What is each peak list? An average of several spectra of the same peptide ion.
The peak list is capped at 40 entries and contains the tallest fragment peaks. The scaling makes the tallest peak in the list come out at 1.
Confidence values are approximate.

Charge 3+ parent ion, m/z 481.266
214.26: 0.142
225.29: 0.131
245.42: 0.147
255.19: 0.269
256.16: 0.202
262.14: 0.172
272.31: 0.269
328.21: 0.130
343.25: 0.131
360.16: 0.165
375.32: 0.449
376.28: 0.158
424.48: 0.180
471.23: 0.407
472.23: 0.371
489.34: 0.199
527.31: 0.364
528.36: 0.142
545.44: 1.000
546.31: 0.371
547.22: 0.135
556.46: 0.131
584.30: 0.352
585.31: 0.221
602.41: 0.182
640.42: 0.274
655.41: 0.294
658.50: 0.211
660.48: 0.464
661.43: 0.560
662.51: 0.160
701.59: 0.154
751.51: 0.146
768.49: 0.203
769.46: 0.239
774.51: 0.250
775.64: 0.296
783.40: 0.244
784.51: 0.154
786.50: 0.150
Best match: Q[Gln->pyro-Glu]MTQLAQLGLLSR 0.99
Mods: cyclisation to pyroglutamate on Q1
Elemental formula: C62H108N18O19S
Calculated mass: 1440.7759 Da
Share of listed intensity explained: 25%
Stretches of unproven order: Q1-A6, G9-L10, S12-R13
Peak labels:
- 545.44: y5
- 375.32: y3
- 546.31: y5 M+1
- 658.50: y6
- 262.14: y2
- 376.28: y3 M+1
- 786.50: y7

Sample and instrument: Sample: Escherichia coli. For these spectra the fragmentation method was HCD. Fragment masses are of low resolution, good to about 0.5 m/z.